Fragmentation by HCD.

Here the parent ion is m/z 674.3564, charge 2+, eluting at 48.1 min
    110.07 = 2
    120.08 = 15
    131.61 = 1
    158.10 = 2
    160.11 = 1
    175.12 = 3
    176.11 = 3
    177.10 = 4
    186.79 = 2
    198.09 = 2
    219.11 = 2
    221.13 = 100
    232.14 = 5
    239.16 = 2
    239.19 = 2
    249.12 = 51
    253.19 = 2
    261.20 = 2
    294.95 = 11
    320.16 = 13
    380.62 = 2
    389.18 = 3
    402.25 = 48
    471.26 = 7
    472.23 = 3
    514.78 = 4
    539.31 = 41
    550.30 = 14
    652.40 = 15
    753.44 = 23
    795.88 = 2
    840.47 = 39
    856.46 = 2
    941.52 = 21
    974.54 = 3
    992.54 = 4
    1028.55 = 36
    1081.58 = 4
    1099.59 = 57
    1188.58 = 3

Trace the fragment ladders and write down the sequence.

Precursor m/z = 674.3564, charge = 2+, neutral mass = 1346.698 Da.

In the y series, reading runs from the C-terminus and begins at water plus a proton (19.018):
y1 175.12: +156.10 = R
y2 232.14: +57.02 = G
y4 402.25: +170.11 = possibly A + V, or G + L/I (order not shown)
y5 539.31: +137.06 = H
y6 652.40: +113.09 = L/I
y7 753.44: +101.04 = T
y8 840.47: +87.03 = S
y9 941.52: +101.05 = T
y10 1028.55: +87.03 = S
y11 1099.59: +71.04 = A
Between the last y ion and the whole peptide (MH+): 248.12 = possibly F + T (order not shown)

Reading from the N-terminal end, the b series starts at a proton (1.007):
b2 249.12: +248.11 = possibly F + T (order not shown)
b3 320.16: +71.04 = A

Putting the steps together: {248.11}ASTSTLH{170.11}GR. This is not a full sequence. Each L may be isoleucine.

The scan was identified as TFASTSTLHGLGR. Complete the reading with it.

TF weighs 248.116, for the gap of 248.11.
GL weighs 170.106, for the gap of 170.11.
Total: 1346.694 Da calculated, 1346.698 Da from the precursor.

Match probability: 0.99
Fragment ions:
110.07,imm H
120.08,imm F
158.10,y1-NH3
175.12,y1
219.11,internal FA
221.13,a2
232.14,y2
249.12,b2
320.16,b3
389.18,b4-H2O
402.25,y4
471.26,y9^2
514.78,y10^2
539.31,y5
550.30,y11^2
652.40,y6
753.44,y7
840.47,y8
941.52,y9
1028.55,y10
1081.58,y11-H2O
1099.59,y11